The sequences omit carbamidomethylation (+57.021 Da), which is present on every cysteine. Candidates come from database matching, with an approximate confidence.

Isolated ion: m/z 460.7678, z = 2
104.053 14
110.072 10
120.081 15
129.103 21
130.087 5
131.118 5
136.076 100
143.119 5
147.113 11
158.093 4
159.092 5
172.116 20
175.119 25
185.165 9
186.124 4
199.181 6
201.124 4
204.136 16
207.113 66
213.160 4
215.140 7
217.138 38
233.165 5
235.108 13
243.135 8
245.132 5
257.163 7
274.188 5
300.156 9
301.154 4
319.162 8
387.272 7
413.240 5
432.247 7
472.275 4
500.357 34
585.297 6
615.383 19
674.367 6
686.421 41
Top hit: AYADLLVR - 90%
PTMs: none | Formula: C42H69N11O12 | Calculated mass: 919.5127 Da | Precursor mass error: +9.0 ppm | Matched intensity: 59% | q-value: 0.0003 | Protein's organism: Neurospora crassa | Measured neutral mass: 919.521 Da | Residues whose order the peaks leave open: A1-Y2
Explained peaks: 136.076: immonium Y; 158.093: y1-NH3; 175.119: y1; 185.165: int LV-CO; 207.113: a2; 213.160: int LV; 235.108: b2; 257.163: y2-NH3; 274.188: y2; 300.156: int ADL; 387.272: y3; 413.240: int ADLL; 500.357: y4; 615.383: y5; 686.421: y6

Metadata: Sampled organism(s): Neurospora crassa. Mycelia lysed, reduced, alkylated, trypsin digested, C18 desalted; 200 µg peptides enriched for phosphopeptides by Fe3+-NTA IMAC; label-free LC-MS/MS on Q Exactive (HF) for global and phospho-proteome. The digest was prepared with trypsin.